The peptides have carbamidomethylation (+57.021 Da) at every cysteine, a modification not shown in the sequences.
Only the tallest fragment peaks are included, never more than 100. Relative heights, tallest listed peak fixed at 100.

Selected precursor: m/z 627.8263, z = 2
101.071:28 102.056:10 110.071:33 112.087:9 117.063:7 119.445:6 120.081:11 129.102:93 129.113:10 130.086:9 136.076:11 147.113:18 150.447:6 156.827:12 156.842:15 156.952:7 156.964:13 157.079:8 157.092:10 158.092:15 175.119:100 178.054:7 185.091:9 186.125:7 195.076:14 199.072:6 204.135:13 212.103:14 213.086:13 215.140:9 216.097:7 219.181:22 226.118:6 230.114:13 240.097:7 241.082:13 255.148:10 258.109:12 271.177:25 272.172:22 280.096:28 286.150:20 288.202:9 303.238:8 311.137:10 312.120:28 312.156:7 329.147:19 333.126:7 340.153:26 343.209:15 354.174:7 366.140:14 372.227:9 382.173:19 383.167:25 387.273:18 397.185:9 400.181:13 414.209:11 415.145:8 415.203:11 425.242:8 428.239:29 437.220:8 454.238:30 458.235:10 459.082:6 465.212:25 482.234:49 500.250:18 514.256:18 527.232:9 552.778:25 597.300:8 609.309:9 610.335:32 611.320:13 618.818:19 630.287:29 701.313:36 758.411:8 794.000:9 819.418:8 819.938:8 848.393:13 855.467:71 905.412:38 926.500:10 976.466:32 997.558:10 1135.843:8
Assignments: a1 101.071 | imm. E 102.056 | y1-H2O 129.102 | y1-NH3 130.086 | y1 147.113 | y2-H2O 186.125 | y2 204.135 | internal PGG 212.103 | internal APG 226.118 | a2 230.114 | b2-H2O 240.097 | b2-NH3 241.082 | b2 258.109 | b3-H2O 311.137 | b3-NH3 312.120 | b3 329.147 | b4-H2O 382.173 | internal PGGAGG 397.185 | b4 400.181 | y11++ 428.239 | parent-H2O++ 618.818 | y10 758.411 | y11 855.467 | y12 926.500 | y13 997.558
Ranked matches: {"QEAAPGGAGGLAAGK": 0.90}
Modified residues: none
Chemical formula: C52H87N17O19
Calculated mass: 1253.6364 Da
Error: +1.3 ppm
Intensity explained: 31%
Cleavages seen: 6 of 14
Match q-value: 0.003
Peptide ends: one end was not made by the enzyme
Stretches of unproven order: Q1-E2, G6-A13

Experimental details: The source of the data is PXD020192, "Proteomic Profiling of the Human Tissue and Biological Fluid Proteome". Biological source: Homo sapiens. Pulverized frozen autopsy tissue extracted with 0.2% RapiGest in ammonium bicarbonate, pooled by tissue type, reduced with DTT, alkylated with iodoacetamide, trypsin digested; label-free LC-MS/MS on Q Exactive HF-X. Recorded for this sample: material: frontal cortex; clinical group: normal. The proteins underwent trypsin digestion. The data were collected using HCD fragmentation.